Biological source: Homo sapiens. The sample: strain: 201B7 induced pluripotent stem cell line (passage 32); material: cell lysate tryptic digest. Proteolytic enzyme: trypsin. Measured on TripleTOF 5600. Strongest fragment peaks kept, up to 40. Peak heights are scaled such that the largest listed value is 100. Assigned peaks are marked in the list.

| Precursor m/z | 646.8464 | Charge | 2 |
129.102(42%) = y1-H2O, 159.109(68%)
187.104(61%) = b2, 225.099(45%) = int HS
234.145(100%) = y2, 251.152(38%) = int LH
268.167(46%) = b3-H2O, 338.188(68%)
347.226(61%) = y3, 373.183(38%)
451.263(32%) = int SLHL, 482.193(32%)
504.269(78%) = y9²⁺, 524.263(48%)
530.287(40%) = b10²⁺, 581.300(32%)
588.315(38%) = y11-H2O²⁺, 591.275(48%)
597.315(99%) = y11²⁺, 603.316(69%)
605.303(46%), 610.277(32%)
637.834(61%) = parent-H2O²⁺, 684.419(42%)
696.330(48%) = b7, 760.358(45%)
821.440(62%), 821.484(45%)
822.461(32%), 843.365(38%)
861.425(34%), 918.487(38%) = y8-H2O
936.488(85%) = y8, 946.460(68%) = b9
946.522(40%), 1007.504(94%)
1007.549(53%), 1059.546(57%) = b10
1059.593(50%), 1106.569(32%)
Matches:
* VSVADHSLHLSK (prob. 0.99)
Elemental formula: C56H93N17O18 | Calculated mass: 1291.6884 Da | Explained intensity: 50% | Backbone bonds with an ion: 7 of 11 | Source protein: Peroxiredoxin-4 (PRDX4, Q13162) | Protein positions: 67-78 | Species: Homo sapiens | Residues whose order the peaks leave open: D5-S7, L8-H9, S11-K12